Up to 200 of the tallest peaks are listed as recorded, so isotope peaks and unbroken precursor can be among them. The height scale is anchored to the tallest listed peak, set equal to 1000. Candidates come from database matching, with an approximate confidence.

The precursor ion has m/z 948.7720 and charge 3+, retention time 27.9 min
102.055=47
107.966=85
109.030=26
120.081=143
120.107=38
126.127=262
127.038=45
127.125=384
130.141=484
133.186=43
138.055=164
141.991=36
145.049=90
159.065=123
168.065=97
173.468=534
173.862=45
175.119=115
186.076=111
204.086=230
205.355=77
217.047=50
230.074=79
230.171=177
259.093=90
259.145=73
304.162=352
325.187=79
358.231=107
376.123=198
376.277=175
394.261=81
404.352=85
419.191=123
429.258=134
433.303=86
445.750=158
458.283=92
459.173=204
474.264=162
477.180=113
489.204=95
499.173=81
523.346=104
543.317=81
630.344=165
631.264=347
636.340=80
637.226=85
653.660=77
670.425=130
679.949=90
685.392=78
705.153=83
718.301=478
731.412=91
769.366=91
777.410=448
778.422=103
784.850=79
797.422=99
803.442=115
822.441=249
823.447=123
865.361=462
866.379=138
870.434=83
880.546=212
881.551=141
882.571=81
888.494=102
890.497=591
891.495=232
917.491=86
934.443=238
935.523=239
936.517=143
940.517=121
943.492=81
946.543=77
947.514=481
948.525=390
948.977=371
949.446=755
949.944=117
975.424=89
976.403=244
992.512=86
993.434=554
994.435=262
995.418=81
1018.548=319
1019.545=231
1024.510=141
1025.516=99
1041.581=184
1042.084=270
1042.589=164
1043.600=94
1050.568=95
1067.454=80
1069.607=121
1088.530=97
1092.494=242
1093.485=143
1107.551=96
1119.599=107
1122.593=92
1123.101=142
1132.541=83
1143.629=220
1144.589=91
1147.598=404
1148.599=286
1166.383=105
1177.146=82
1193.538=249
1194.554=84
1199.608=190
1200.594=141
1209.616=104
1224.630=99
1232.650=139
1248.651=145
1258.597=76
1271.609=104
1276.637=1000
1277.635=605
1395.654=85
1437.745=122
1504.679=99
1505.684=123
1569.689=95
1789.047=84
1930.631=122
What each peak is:
y1: 175.119
y2: 304.162
y3: 419.191
y5: 631.264
y6: 718.301
y7: 865.361
y8: 993.434
y9: 1092.494
y10: 1193.538
y13++: 784.850
b1: 358.231
b2: 429.258
b3: 543.317
b4: 630.344
b5: 777.410
b6: 890.497
b8: 1018.548
b9: 1147.598
b10: 1276.637
y8-H2O: 975.424
y8-NH3: 976.403
y13-CH4SO: 1504.679
a9: 1119.599
a10: 1248.651
internal EE: 259.093
imm E: 102.055
imm F: 120.081
intact tag: 230.171
tag reporter: 126.127
tag reporter: 127.125
tag reporter: 130.141
b6 M+1: 891.495
y8 M+1: 994.435
b8 M+1: 1019.545
b9 M+1: 1148.599
b10 M+1: 1277.635
y13-CH4SO M+1: 1505.684
Likeliest peptide: (tmt)-QANSFLGAEEPMM(ox)TVQFSPDDER (confidence 50%); alternatively (tmt)-QANSFLGAEEPM(ox)MTVQFSPDDER (confidence 50%)
The site of the modification is ambiguous.
Neutral mass: 2843.294 Da

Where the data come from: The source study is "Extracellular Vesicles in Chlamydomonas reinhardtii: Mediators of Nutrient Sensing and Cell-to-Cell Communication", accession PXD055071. The sample was taken from Chlamydomonas reinhardtii. Conditions of this sample: material: extracellular vesicles from culture medium. Enzymatic digestion was performed using trypsin. Instrument: Orbitrap Fusion, HCD.